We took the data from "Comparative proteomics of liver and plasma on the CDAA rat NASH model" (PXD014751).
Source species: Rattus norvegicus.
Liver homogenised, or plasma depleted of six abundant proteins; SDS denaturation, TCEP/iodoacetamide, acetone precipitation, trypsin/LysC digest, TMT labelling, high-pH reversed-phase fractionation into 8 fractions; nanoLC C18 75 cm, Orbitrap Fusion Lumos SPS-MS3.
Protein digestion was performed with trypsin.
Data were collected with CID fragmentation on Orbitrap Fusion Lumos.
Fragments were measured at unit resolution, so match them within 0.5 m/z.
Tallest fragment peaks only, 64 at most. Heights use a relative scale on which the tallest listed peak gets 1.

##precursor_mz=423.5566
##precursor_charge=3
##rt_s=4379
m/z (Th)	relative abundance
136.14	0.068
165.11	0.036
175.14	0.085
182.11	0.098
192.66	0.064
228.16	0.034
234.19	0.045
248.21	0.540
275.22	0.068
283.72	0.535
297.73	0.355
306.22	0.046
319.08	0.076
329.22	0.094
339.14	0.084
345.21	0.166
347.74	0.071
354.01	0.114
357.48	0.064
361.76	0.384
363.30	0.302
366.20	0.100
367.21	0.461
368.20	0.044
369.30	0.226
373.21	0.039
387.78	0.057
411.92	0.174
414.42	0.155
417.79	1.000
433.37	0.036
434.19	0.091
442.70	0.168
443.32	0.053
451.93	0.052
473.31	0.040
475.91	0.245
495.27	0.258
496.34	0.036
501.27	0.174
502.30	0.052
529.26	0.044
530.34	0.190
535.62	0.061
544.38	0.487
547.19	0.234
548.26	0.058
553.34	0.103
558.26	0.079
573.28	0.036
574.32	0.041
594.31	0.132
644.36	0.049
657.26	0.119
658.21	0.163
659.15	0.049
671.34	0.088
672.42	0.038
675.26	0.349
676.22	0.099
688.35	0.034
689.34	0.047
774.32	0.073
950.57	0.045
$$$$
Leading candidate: [+229.1629]-HQVQIDHY
P(correct): 0.99
Modifications: a TMT 6/10/11-plex tag on the N-terminus
Formula: C54[13C]4H86N15[15N]O16
Matched intensity: 66%
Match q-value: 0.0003
Source protein: Reticulon-4 (Rtn4, Q9JK11)
Measured neutral mass: 1267.648 Da
Cleavage: one end was not made by the enzyme
Order not fixed by the main ion series: none
Peak identities:
immonium Y: 136.14
y1: 182.11
b2²⁺: 248.21
b3²⁺: 297.73
y2: 319.08
y5-H2O²⁺: 329.22
a1: 339.14
b4²⁺: 361.76
b7³⁺: 363.30
b1: 367.21
b1+i: 368.20
y6²⁺: 387.78
p-H2O³⁺: 417.79
y3: 434.19
y7-H2O²⁺: 442.70
y7²⁺: 451.93
b6²⁺: 475.91
b2: 495.27
b2+i: 496.34
b7²⁺: 544.38
y4: 547.19
y4+i: 548.26
b3: 594.31
y5-H2O: 657.26
y5-NH3: 658.21
y5-NH3+i: 659.15
y5: 675.26
y5+i: 676.22
y6: 774.32
b6: 950.57